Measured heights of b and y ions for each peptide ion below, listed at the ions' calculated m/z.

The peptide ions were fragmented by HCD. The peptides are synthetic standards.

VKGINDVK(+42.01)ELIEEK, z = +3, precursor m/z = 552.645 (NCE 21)
m/z 147.113: 60 <y(1)>
m/z 228.171: 50 <b(2)>
m/z 259.645: 20 <y(4)^2>
m/z 276.155: 130 <y(2)>
m/z 314.177: 150 <b(6)^2>
m/z 316.187: 50 <y(5)^2>
m/z 363.711: 180 <b(7)^2>
m/z 380.708: 20 <y(6)^2>
m/z 398.276: 40 <b(4)>
m/z 405.198: 210 <y(3)>
m/z 448.764: 290 <b(8)^2>
m/z 465.761: 630 <y(7)^2>
m/z 512.319: 20 <b(5)>
m/z 513.285: 320 <b(9)^2>
m/z 515.295: 160 <y(8)^2>
m/z 518.282: 370 <y(4)>
m/z 569.827: 180 <b(10)^2>
m/z 572.808: 20 <y(9)^2>
m/z 626.369: 60 <b(11)^2>
m/z 627.346: 570 <b(6)>
m/z 629.830: 70 <y(10)^2>
m/z 631.366: 340 <y(5)>
m/z 690.890: 60 <b(12)^2>
m/z 714.883: 40 <y(12)^2>
m/z 726.414: 340 <b(7)>
m/z 755.412: 20 <b(13)^2>
m/z 760.409: 910 <y(6)>
m/z 778.930: 20 <y(13)^2>
m/z 896.520: 100 <b(8)>
m/z 930.514: 1000 <y(7)>
m/z 1025.563: 140 <b(9)>
m/z 1138.647: 60 <b(10)>

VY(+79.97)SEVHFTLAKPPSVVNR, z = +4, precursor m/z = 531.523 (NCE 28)
m/z 175.119: 30 <y(1)>
m/z 336.195: 100 <y(6)^2>
m/z 343.105: 220 <b(2)>
m/z 384.722: 1000 <y(7)^2>
m/z 388.230: 90 <y(3)>
m/z 398.157: 400 <b(6)^2>
m/z 471.691: 50 <b(7)^2>
m/z 484.288: 30 <y(9)^2>
m/z 484.902: 180 <b(12)^3>
m/z 487.299: 50 <y(4)>
m/z 522.215: 50 <b(8)^2>
m/z 522.303: 50 <y(14)^3>
m/z 540.830: 50 <y(10)^2>
m/z 559.180: 140 <b(4)>
m/z 574.331: 230 <y(5)>
m/z 591.354: 230 <y(11)^2>
m/z 594.328: 160 <y(16)^3>
m/z 658.248: 110 <b(5)>
m/z 664.888: 160 <y(12)^2>
m/z 671.383: 640 <y(6)>
m/z 675.338: 250 <y(17)^3>
m/z 733.417: 30 <y(13)^2>
m/z 768.436: 640 <y(7)>
m/z 795.307: 120 <b(6)>
m/z 1227.545: 90 <b(10)>

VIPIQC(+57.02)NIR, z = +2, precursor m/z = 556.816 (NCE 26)
m/z 213.160: 50 <b(2)>
m/z 450.740: 1000 <y(7)^2>
m/z 507.282: 10 <y(8)^2>
m/z 562.277: 20 <y(4)>
m/z 690.335: 100 <y(5)>
m/z 803.419: 20 <y(6)>
m/z 900.472: 250 <y(7)>

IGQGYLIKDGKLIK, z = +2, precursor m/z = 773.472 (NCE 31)
m/z 147.113: 630 <y(1)>
m/z 171.113: 130 <b(2)>
m/z 260.197: 510 <y(2)>
m/z 299.171: 320 <b(3)>
m/z 373.281: 210 <y(3)>
m/z 519.256: 210 <b(5)>
m/z 558.397: 270 <y(5)>
m/z 587.335: 390 <b(11)^2>
m/z 624.390: 180 <y(11)^2>
m/z 643.877: 400 <b(12)^2>
m/z 673.424: 220 <y(6)>
m/z 688.419: 310 <y(12)^2>
m/z 700.419: 360 <b(13)^2>
m/z 716.930: 1000 <y(13)^2>
m/z 745.424: 210 <b(7)>
m/z 801.519: 710 <y(7)>
m/z 914.603: 550 <y(8)>
m/z 1027.687: 310 <y(9)>
m/z 1190.751: 230 <y(10)>
m/z 1247.772: 360 <y(11)>
m/z 1286.747: 230 <b(12)>

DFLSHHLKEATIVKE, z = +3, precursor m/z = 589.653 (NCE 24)
m/z 148.060: 500 <y(1)>
m/z 263.103: 357 <b(2)>
m/z 276.155: 428 <y(2)>
m/z 375.224: 71 <y(3)>
m/z 459.269: 143 <y(8)^2>
m/z 489.761: 286 <b(8)^2>
m/z 515.811: 143 <y(9)^2>
m/z 554.283: 143 <b(9)^2>
m/z 640.325: 143 <b(11)^2>
m/z 652.870: 143 <y(11)^2>
m/z 696.386: 786 <y(12)^2>
m/z 696.867: 857 <b(12)^2>
m/z 746.401: 857 <b(13)^2>
m/z 752.928: 1000 <y(13)^2>
m/z 789.435: 143 <y(7)>
m/z 810.449: 214 <b(14)^2>
m/z 850.421: 71 <b(7)>

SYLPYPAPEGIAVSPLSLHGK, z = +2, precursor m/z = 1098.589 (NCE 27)
m/z 251.103: 110 <b(2)>
m/z 341.193: 40 <y(3)>
m/z 364.187: 70 <b(3)>
m/z 461.239: 70 <b(4)>
m/z 541.309: 10 <y(5)>
m/z 624.303: 50 <b(5)>
m/z 702.896: 140 <y(14)^2>
m/z 751.446: 50 <y(7)>
m/z 786.941: 510 <y(16)^2>
m/z 792.393: 60 <b(7)>
m/z 838.478: 100 <y(8)>
m/z 868.473: 50 <y(17)^2>
m/z 916.999: 1000 <y(18)^2>
m/z 937.547: 20 <y(9)>
m/z 973.541: 220 <y(19)^2>
m/z 1008.584: 70 <y(10)>
m/z 1178.689: 40 <y(12)>
m/z 1188.594: 20 <b(11)>
m/z 1358.699: 20 <b(13)>
m/z 1404.785: 210 <y(14)>
m/z 1572.874: 240 <y(16)>
m/z 1832.990: 30 <y(18)>

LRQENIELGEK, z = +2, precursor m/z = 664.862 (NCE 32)
m/z 147.113: 611 <y(1)>
m/z 270.192: 111 <b(2)>
m/z 276.155: 167 <y(2)>
m/z 333.177: 667 <y(3)>
m/z 442.235: 111 <b(7)^2>
m/z 446.261: 556 <y(4)>
m/z 527.294: 167 <b(4)>
m/z 575.304: 167 <y(5)>
m/z 641.337: 222 <b(5)>
m/z 754.421: 278 <b(6)>
m/z 802.430: 56 <y(7)>
m/z 883.463: 1000 <b(7)>
m/z 996.547: 333 <b(8)>
m/z 1053.569: 333 <b(9)>
m/z 1059.532: 111 <y(9)>
m/z 1182.611: 444 <b(10)>

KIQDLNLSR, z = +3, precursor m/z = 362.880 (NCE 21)
m/z 175.119: 90 <y(1)>
m/z 188.121: 40 <y(3)^2>
m/z 242.186: 50 <b(2)>
m/z 243.140: 30 <b(4)^2>
m/z 245.143: 20 <y(4)^2>
m/z 262.151: 410 <y(2)>
m/z 370.245: 100 <b(3)>
m/z 375.235: 440 <y(3)>
m/z 485.272: 1000 <b(4)>
m/z 489.278: 560 <y(4)>
m/z 598.356: 150 <b(5)>
m/z 712.399: 80 <b(6)>

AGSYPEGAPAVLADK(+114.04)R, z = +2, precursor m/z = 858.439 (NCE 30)
m/z 175.119: 30 <y(1)>
m/z 216.098: 80 <b(3)>
m/z 417.257: 220 <y(2)>
m/z 492.285: 50 <y(8)^2>
m/z 532.284: 50 <y(3)>
m/z 603.321: 90 <y(4)>
m/z 669.362: 500 <y(12)^2>
m/z 716.405: 150 <y(5)>
m/z 733.315: 70 <b(8)>
m/z 750.894: 90 <y(13)^2>
m/z 815.473: 60 <y(6)>
m/z 886.510: 40 <y(7)>
m/z 983.563: 1000 <y(8)>
m/z 1054.600: 100 <y(9)>
m/z 1111.622: 210 <y(10)>
m/z 1240.664: 100 <y(11)>
m/z 1337.717: 470 <y(12)>

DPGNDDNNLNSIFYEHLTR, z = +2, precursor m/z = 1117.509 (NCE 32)
m/z 175.119: 160 <y(1)>
m/z 213.087: 100 <b(2)>
m/z 270.108: 30 <b(3)>
m/z 276.167: 190 <y(2)>
m/z 384.151: 220 <b(4)>
m/z 389.251: 200 <y(3)>
m/z 499.178: 230 <b(5)>
m/z 526.310: 530 <y(4)>
m/z 614.205: 50 <b(6)>
m/z 655.352: 290 <y(5)>
m/z 728.248: 30 <b(7)>
m/z 818.416: 450 <y(6)>
m/z 842.291: 50 <b(8)>
m/z 955.375: 110 <b(9)>
m/z 965.484: 1000 <y(7)>
m/z 1011.469: 90 <y(17)^2>
m/z 1059.996: 560 <y(18)^2>
m/z 1078.568: 260 <y(8)>
m/z 1165.600: 540 <y(9)>
m/z 1279.643: 730 <y(10)>
m/z 1392.727: 290 <y(11)>
m/z 1506.770: 160 <y(12)>
m/z 1620.813: 180 <y(13)>
m/z 1735.840: 90 <y(14)>
m/z 1850.867: 50 <y(15)>